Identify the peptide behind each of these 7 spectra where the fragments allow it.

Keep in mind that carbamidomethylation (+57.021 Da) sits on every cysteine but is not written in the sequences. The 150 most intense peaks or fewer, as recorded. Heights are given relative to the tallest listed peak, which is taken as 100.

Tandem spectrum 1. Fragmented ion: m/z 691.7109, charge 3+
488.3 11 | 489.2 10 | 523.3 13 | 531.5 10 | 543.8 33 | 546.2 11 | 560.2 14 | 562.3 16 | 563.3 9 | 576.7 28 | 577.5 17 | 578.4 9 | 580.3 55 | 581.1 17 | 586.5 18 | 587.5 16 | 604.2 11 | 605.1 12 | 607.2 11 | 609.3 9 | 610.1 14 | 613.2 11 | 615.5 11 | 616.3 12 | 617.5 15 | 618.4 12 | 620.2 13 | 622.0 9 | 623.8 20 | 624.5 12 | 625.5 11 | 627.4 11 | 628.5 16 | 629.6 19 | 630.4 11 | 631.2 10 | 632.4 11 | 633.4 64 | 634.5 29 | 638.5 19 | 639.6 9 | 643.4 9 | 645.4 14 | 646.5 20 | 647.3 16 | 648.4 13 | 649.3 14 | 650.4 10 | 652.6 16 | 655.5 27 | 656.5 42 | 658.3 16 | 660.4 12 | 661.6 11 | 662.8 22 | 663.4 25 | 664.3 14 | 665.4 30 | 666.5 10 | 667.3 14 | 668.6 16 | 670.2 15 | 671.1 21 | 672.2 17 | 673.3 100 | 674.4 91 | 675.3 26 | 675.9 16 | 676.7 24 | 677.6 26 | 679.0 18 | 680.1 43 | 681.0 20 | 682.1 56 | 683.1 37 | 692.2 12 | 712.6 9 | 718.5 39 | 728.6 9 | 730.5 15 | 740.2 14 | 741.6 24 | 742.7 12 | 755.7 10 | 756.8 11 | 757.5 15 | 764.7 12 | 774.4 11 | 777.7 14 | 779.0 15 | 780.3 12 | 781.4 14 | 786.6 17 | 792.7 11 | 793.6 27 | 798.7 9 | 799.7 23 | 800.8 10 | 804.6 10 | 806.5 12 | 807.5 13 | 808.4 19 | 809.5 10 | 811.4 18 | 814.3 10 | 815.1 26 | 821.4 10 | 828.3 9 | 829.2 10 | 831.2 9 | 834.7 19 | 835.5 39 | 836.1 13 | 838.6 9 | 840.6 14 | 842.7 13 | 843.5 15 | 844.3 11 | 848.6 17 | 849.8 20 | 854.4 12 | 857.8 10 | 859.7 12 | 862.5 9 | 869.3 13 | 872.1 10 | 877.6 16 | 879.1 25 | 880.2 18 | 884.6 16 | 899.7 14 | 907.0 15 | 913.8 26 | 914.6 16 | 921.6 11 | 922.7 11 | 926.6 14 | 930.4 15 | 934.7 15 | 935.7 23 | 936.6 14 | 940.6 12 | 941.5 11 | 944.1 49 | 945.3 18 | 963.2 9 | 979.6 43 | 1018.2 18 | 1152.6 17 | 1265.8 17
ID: LLSLSEPIADLLLGYDLMP
Estimated probability: 0.60
Marked peaks: 633.4 b12 2+, 643.4 b6, 718.5 b14 2+, 808.4 y7, 809.5 y7 isotope, 835.5 b8-H2O, 921.6 y8, 979.6 b18 2+, 1152.6 b11, 1265.8 b12

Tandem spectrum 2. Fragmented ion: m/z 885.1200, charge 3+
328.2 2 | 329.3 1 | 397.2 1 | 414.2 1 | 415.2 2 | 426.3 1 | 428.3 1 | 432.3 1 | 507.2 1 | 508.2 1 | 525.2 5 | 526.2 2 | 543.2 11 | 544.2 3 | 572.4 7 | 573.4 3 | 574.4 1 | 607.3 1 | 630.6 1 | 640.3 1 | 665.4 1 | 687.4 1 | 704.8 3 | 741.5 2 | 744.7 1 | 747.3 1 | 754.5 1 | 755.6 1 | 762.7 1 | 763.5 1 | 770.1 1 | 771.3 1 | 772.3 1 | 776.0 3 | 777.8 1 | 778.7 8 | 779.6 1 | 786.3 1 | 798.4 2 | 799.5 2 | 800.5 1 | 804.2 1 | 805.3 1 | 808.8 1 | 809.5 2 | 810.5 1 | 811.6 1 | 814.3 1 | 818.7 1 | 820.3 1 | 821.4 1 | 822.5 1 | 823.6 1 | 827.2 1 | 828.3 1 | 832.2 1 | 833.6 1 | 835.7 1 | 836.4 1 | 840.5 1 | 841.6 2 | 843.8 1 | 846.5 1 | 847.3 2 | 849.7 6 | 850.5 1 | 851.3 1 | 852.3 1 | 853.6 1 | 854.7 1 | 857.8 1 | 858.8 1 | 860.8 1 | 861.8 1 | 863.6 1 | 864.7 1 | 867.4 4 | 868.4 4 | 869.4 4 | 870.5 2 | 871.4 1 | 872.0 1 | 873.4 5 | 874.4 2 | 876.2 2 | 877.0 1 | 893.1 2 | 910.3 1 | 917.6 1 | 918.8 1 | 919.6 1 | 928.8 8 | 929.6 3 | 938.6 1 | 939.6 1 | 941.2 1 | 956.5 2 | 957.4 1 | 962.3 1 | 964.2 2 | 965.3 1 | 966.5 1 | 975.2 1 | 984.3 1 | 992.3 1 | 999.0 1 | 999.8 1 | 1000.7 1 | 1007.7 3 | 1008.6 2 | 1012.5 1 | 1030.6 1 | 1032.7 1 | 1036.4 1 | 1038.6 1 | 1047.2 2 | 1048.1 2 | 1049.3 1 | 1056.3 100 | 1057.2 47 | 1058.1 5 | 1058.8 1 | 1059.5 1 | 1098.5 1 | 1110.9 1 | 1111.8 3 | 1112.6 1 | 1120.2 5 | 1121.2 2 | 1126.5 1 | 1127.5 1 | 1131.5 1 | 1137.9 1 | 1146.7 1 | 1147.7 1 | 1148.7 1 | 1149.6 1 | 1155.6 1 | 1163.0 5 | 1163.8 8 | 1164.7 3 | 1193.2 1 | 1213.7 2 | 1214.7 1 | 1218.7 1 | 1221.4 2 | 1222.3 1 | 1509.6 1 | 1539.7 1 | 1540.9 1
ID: DPDSQPSAASPLGGNIFAQIDPTVKK
Estimated probability: 0.99
Modifications: none
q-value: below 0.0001
Marked peaks: 328.2 b3, 415.2 b4, 525.2 b5-H2O, 543.2 b5, 544.2 b5 isotope, 572.4 y5, 573.4 y5 isotope, 798.4 b8, 849.7 y16 2+, 869.4 b9, 870.5 b9 isotope, 928.8 y18 2+, 956.5 b10, 957.4 b10 isotope, 964.2 y19 2+, 1007.7 y20 2+, 1047.2 y21-H2O 2+, 1056.3 y21 2+, 1120.2 y22 2+, 1163.8 y23 2+

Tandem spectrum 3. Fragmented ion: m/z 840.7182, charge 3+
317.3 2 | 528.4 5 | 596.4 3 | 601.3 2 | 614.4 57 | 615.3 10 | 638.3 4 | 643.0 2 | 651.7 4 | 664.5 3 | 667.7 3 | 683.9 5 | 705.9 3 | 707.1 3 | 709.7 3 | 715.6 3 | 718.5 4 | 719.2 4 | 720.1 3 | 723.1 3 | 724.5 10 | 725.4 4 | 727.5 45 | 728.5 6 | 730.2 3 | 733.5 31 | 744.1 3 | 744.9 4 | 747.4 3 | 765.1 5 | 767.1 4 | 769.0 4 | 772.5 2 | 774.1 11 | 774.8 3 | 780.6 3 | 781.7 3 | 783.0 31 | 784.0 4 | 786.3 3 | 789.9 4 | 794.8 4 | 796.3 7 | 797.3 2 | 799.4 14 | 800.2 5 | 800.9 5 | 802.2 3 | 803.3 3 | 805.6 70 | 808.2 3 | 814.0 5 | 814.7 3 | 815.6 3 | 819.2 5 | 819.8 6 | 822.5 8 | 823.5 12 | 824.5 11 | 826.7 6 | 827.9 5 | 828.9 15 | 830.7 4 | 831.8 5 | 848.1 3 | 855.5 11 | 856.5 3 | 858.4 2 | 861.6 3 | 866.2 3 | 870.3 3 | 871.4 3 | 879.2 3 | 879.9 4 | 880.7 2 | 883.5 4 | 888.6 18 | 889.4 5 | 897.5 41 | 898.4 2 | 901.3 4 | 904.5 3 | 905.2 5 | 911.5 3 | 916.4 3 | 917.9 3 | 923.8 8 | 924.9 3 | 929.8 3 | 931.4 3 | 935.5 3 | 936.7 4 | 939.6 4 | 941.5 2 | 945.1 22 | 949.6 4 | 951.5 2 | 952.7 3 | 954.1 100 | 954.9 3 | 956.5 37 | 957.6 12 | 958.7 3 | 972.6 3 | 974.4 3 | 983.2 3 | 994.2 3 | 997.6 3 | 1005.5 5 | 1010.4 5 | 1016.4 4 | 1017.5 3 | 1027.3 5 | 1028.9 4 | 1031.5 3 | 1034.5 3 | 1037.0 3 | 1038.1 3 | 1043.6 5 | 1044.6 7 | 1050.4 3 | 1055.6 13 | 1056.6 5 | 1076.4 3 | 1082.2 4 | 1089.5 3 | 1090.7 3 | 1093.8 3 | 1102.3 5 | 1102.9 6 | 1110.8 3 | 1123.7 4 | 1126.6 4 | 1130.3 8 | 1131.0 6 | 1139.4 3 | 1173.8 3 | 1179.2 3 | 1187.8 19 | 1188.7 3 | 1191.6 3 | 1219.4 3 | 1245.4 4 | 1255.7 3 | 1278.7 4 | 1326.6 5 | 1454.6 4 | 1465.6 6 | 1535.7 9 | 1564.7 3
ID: DMEHSMNADVDGYVTQLPAEGLK
Estimated probability: 0.99
Modifications: none
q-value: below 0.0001
Marked peaks: 596.4 y6-H2O, 614.4 y6, 615.3 y6 isotope, 724.5 b13-H2O 2+, 727.5 y7, 728.5 y7 isotope, 733.5 b13 2+, 774.1 b14-H2O 2+, 783.0 b14 2+, 855.5 y8, 856.5 y8 isotope, 888.6 b16-H2O 2+, 897.5 b16 2+, 916.4 b8, 945.1 b17-H2O 2+, 954.1 b17 2+, 956.5 y9, 957.6 y9 isotope, 1055.6 y10, 1056.6 y10 isotope, 1187.8 b22 2+, 1245.4 b11

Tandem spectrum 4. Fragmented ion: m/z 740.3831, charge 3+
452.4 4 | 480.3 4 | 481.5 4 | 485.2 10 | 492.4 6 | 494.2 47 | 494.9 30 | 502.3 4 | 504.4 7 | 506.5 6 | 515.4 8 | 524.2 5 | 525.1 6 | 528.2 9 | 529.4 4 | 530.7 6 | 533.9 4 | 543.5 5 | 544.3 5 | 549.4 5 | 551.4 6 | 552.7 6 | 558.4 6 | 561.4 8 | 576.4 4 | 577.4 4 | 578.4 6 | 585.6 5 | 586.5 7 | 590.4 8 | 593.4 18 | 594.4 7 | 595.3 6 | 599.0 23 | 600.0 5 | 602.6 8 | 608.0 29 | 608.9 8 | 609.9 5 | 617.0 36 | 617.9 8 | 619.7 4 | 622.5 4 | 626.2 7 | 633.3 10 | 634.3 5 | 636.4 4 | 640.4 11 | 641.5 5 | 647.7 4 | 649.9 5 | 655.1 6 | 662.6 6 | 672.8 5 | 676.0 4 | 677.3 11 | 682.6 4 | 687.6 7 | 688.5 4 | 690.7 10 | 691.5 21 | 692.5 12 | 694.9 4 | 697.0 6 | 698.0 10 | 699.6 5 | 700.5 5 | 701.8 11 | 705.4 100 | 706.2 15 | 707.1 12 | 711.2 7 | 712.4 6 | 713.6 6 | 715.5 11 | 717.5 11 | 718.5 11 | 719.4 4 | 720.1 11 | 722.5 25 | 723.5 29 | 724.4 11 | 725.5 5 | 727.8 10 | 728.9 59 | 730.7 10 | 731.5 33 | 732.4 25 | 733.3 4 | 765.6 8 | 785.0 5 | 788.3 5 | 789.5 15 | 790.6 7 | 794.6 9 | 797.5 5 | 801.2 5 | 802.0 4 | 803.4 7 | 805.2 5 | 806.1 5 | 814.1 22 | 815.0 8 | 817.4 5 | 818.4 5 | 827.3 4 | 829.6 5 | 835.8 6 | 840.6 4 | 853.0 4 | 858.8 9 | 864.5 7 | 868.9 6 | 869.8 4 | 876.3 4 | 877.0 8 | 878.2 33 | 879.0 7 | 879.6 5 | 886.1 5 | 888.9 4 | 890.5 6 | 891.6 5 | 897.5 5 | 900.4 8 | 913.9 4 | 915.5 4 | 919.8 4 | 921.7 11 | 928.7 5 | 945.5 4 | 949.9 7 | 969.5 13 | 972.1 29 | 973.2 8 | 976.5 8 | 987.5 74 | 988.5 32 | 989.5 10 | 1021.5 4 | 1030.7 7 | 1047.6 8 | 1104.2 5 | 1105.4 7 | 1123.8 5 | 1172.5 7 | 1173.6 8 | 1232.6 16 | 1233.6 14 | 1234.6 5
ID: KYLSTPQGTAGQPTGVETVER
Estimated probability: 0.99
Modifications: none
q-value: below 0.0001
Marked peaks: 492.4 b4, 494.2 y9 2+, 504.4 y4, 593.4 b5, 594.4 b5 isotope, 608.0 b12-H2O 2+, 617.0 b12 2+, 633.3 y5, 634.3 y5 isotope, 732.4 y6, 733.3 y6 isotope, 765.6 y15 2+, 789.5 y7, 790.6 y7 isotope, 814.1 y16 2+, 818.4 b7, 858.8 b17 2+, 890.5 y8, 969.5 y9-H2O, 976.5 b9, 987.5 y9, 988.5 y9 isotope, 1047.6 b10, 1172.5 y11, 1232.6 b12, 1233.6 b12 isotope

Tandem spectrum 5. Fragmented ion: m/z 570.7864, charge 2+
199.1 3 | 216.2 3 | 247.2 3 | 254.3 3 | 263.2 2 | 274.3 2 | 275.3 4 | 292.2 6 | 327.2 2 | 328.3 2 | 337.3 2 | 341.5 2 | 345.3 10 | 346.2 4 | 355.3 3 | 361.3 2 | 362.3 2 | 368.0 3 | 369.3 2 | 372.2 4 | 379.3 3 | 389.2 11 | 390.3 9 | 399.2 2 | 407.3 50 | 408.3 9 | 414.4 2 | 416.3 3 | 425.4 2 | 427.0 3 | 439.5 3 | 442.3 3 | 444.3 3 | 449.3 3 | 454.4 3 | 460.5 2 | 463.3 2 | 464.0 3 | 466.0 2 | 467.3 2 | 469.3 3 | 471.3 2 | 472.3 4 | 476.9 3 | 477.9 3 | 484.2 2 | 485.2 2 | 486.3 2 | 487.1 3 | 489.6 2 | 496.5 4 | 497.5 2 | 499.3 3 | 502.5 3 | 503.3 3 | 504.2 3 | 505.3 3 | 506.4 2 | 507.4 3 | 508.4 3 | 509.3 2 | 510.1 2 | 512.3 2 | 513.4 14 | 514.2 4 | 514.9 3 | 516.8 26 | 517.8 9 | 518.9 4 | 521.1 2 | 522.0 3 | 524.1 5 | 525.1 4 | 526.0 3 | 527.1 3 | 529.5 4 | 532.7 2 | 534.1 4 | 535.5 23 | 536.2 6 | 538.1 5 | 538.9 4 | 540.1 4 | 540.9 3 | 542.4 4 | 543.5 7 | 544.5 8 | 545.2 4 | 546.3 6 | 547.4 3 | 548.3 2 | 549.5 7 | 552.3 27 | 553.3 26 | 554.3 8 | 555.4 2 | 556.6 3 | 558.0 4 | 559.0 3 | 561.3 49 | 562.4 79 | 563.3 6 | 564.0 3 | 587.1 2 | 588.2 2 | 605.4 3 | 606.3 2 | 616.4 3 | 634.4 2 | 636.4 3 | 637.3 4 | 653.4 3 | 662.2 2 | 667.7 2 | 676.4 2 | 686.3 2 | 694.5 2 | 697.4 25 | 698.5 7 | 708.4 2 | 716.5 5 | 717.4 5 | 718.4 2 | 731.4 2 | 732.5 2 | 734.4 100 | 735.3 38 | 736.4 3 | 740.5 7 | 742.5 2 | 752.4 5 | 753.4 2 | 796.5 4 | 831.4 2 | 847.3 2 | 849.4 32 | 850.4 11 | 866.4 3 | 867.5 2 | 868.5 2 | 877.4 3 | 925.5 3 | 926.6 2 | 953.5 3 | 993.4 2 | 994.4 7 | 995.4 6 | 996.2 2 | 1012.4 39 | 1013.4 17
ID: KYDPTFNQK
Estimated probability: 0.99
Modifications: none
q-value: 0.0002
Marked peaks: 292.2 b2, 389.2 y3, 407.3 b3, 408.3 b3 isotope, 561.3 p-H2O 2+, 637.3 y5, 734.4 y6, 735.3 y6 isotope, 752.4 b6, 753.4 b6 isotope, 849.4 y7, 850.4 y7 isotope, 866.4 b7, 867.5 b7 isotope, 1012.4 y8, 1013.4 y8 isotope

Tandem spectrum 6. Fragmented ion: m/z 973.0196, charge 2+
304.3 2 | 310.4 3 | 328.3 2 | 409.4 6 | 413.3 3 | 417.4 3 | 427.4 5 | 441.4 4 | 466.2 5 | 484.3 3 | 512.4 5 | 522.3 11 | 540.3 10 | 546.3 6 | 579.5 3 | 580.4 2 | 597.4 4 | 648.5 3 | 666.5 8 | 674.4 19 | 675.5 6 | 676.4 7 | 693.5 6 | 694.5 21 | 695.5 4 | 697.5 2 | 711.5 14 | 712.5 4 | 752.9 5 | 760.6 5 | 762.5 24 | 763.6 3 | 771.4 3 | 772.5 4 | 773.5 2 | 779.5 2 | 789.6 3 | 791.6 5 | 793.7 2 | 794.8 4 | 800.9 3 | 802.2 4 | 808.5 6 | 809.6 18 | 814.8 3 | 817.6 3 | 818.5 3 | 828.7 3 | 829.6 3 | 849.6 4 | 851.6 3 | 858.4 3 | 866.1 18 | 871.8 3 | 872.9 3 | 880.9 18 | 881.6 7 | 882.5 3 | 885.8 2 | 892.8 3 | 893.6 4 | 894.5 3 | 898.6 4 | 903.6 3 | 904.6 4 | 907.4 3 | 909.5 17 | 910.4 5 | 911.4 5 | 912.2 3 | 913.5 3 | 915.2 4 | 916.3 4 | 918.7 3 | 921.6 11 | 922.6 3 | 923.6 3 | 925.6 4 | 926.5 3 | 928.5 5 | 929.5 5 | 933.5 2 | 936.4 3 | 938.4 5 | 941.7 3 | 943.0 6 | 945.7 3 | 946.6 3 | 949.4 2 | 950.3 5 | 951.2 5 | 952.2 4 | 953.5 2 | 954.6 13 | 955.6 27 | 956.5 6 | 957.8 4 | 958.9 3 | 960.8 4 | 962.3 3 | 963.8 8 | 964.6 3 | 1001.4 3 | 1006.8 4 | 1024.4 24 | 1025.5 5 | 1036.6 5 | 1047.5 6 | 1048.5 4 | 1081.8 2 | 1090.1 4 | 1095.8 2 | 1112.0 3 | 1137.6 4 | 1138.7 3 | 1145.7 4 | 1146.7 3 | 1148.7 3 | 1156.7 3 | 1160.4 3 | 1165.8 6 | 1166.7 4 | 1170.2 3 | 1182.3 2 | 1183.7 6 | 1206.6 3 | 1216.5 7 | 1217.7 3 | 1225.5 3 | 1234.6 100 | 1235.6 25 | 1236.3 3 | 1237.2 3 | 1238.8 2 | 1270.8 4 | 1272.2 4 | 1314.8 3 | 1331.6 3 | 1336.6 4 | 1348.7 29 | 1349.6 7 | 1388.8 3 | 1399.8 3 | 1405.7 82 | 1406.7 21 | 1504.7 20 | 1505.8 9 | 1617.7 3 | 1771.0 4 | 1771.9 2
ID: ITILVGNPIDFSEELER
Estimated probability: 0.99
Modifications: none
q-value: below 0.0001
Marked peaks: 304.3 y2, 328.3 b3, 413.3 a4, 417.4 y3, 441.4 b4, 512.4 a5, 522.3 b5-H2O, 540.3 b5, 546.3 y4, 579.5 b6-H2O, 597.4 b6, 693.5 b7-H2O, 694.5 b7-NH3 or y12-H2O 2+, 711.5 b7, 712.5 b7 isotope, 762.5 y6, 763.6 y6 isotope, 791.6 b8-NH3, 808.5 b8, 809.6 y14 2+, 866.1 y15 2+, 903.6 b9-H2O, 904.6 b9-NH3, 909.5 y7, 910.4 y7 isotope, 921.6 b9, 922.6 b9 isotope, 1024.4 y8, 1025.5 y8 isotope, 1036.6 b10, 1137.6 y9, 1138.7 y9 isotope, 1165.8 b11-H2O, 1183.7 b11, 1234.6 y10, 1235.6 y10 isotope, 1270.8 b12, 1331.6 y11-NH3, 1348.7 y11, 1349.6 y11 isotope, 1399.8 b13, 1405.7 y12, 1406.7 y12 isotope, 1504.7 y13, 1505.8 y13 isotope, 1617.7 y14, 1771.0 b16, 1771.9 b16 isotope

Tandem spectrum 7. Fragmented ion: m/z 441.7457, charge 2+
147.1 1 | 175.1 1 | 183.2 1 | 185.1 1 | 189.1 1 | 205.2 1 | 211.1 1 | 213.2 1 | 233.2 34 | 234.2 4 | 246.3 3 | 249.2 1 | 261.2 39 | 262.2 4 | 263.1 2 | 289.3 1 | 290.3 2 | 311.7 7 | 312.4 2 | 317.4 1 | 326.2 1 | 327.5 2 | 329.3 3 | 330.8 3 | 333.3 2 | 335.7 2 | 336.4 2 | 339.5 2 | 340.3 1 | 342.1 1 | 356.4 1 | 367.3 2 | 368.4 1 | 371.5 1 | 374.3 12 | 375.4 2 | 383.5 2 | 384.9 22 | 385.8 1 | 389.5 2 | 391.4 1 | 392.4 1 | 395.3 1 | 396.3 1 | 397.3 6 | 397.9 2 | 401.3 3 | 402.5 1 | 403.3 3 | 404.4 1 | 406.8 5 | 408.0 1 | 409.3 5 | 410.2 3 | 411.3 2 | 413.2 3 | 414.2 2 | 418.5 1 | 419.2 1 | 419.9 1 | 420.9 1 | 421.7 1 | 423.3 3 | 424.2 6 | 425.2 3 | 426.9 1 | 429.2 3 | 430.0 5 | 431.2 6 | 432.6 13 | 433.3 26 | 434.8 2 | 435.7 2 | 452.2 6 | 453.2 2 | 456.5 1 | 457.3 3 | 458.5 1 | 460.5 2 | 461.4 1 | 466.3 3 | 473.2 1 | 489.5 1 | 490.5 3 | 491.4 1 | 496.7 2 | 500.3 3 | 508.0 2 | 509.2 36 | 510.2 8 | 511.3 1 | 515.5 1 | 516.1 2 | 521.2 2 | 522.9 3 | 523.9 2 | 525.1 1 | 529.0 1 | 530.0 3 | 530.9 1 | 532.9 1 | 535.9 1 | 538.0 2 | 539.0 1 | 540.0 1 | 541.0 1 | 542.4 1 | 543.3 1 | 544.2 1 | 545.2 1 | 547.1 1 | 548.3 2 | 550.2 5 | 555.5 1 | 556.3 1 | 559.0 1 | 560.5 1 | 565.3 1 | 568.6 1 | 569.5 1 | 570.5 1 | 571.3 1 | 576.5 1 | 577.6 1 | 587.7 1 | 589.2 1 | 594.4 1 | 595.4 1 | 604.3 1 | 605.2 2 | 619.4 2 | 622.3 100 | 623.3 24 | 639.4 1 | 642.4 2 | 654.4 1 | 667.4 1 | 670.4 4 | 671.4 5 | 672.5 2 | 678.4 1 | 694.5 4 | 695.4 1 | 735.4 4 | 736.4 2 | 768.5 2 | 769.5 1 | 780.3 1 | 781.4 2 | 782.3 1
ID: FLIGYNR
Estimated probability: 0.99
Modifications: none
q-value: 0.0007
Marked peaks: 233.2 a2, 261.2 b2, 374.3 b3, 375.4 b3 isotope, 413.2 b4-H2O, 431.2 b4, 432.6 p-H2O 2+, 452.2 y3, 453.2 y3 isotope, 509.2 y4, 510.2 y4 isotope, 622.3 y5, 623.3 y5 isotope, 735.4 y6, 736.4 y6 isotope

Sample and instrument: Sample: Magallana gigas. The protease used was trypsin. Fragment masses are of low resolution, good to about 0.5 m/z.